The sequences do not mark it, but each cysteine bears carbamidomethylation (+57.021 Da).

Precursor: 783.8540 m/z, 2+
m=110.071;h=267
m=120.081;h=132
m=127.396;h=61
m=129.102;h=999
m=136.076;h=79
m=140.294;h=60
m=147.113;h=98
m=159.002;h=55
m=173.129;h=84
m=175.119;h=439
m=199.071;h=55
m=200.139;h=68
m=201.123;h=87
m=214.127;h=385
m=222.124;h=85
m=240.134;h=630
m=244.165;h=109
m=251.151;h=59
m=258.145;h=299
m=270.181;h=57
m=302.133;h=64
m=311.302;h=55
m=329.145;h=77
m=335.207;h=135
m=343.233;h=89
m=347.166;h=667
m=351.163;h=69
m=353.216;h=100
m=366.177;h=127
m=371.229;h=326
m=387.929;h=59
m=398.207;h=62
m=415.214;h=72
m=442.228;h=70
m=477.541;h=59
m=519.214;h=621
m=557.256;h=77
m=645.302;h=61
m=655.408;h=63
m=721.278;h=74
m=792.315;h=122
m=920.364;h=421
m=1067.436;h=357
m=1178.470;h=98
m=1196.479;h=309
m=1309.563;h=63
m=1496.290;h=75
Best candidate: EKIEFGAASDGDGDR (99%)
Modified residues: none
Chemical formula: C64H99N19O27
Theoretical neutral mass: 1565.6958 Da
Error: -1.5 ppm
Matched intensity: 56%
Bond coverage: 9 of 14
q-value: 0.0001
Organism: Saccharomyces cerevisiae
Order not shown by the fragments: E1-K2, G6-A7, S9-D10, G11-D12, G13-D14
Ion assignments:
120.08: F immonium
175.12: y(1)
240.13: b(2)-H2O
258.15: b(2)
343.23: a(3)
347.17: y(3)
353.22: b(3)-H2O
371.23: b(3)
519.21: y(5)
721.28: y(7)
792.32: y(8)
920.36: y(10)
1067.44: y(11)
1178.47: y(12)-H2O
1196.48: y(12)
1309.56: y(13)

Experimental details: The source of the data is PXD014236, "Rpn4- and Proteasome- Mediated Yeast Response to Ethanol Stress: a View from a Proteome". The sample under study is from Saccharomyces cerevisiae. Baker's yeast strains (wild type, RPN4 deletion, and reduced-proteasome PRE1 promoter mutant) were exposed briefly to ethanol. The proteomes were compared to see how the ubiquitin-proteasome system and Rpn4 shape the ethanol stress response. The sample: medium: YPD. The digesting enzyme was trypsin. Measured on Q Exactive HF.